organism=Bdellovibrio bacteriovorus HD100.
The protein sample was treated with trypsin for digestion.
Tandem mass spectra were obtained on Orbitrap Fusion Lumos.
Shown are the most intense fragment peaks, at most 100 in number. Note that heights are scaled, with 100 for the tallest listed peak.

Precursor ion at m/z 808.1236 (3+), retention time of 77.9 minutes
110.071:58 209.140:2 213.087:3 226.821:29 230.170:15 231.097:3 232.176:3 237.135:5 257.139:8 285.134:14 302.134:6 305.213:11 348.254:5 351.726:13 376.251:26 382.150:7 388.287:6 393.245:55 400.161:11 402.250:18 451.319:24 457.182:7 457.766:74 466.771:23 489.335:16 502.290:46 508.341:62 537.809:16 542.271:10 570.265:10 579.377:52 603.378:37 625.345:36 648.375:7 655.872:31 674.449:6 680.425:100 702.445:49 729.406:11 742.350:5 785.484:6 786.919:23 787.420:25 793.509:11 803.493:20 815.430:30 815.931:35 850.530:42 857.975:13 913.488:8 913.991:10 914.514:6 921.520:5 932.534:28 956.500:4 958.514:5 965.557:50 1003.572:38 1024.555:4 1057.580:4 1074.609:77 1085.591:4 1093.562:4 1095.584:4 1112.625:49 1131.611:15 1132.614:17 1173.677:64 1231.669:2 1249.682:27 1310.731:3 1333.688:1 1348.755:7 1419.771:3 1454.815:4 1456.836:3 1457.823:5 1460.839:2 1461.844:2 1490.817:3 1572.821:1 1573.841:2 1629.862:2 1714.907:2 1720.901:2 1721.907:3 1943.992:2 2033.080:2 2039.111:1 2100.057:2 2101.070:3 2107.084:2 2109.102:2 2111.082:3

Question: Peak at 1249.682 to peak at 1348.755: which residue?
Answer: Taking the difference yields 99.073, in agreement with valine (V), residue mass 99.068.

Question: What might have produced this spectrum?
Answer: [TMTpro]-ALNVTEAAVHFDGITAGK[TMTpro] [secure]

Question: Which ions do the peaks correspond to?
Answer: 451.319 y1; 508.341 y2; 579.377 y3; 680.425 y4; 793.509 y5; 850.530 y6; 965.557 y7; 1112.625 y8; 1249.682 y9; 625.345 y9++; 1348.755 y10; 1490.817 y12; 1720.901 y14; 376.251 b1; 489.335 b2; 603.378 b3; 702.445 b4; 803.493 b5; 932.534 b6; 1003.572 b7; 1074.609 b8; 1173.677 b9; 1310.731 b10; 655.872 b10++; 729.406 b11++; 1572.821 b12; 786.919 b12++; 1629.862 b13; 815.430 b13++; 1231.669 y9-H2O; 958.514 y16-H2O++; 785.484 b5-H2O; 1057.580 b8-NH3; 913.488 b15-H2O++; 348.254 a1; 674.449 a4; 209.140 internal-VH-CO; 213.087 internal-TE-H2O; 231.097 internal-TE; 237.135 internal-VH; 257.139 internal-HF-CO; 285.134 internal-HF; 302.134 internal-TEA; 400.161 internal-HFD; 457.182 internal-HFDG; 110.071 imm H; 305.213 tag ion; 787.420 b12++ isotope; 815.931 b13++ isotope; 913.991 b15-H2O++ isotope; 1721.907 y14 isotope

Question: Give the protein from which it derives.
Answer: Probable cytosol aminopeptidase (pepA, Q6MH10), residues 102 to 119.

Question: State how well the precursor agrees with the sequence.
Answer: The calculated m/z comes out at 808.1244, for an error of -1.0 ppm.